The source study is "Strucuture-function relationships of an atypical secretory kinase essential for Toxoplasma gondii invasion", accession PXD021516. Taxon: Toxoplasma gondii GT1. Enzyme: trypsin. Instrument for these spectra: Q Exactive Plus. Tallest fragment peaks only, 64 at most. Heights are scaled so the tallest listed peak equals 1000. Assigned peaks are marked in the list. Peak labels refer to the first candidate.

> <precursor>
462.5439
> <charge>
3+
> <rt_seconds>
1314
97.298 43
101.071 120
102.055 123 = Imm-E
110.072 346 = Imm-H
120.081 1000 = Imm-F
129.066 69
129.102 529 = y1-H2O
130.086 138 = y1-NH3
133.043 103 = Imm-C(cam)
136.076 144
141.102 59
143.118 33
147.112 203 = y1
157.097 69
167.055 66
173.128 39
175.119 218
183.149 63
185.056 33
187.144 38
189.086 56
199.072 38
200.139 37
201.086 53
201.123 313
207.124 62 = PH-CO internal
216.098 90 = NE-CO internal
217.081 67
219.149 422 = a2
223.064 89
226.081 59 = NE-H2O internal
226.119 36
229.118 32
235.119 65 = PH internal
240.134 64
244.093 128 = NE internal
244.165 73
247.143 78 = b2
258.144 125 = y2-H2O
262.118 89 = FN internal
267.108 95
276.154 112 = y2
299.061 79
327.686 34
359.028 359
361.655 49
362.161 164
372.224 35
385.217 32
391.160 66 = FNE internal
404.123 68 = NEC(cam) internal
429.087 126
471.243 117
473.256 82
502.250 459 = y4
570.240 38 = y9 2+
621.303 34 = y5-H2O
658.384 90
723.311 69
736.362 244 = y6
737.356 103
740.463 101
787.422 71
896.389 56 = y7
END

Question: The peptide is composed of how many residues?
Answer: A total of 11 residues.

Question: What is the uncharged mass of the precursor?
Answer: 1384.610 Da, from (m/z − 1.00728) × 3.

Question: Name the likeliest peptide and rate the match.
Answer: VFNEC(cam)PHPEEK
Confidence: 99%
Alternative assignments: none

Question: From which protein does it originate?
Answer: NADH:ubiquinone reductase (non-electrogenic) (TGGT1_288830, A0A125YU79), residues 566 to 576.

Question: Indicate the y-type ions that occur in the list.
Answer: y1, y2, y4, y6, y7 and y9.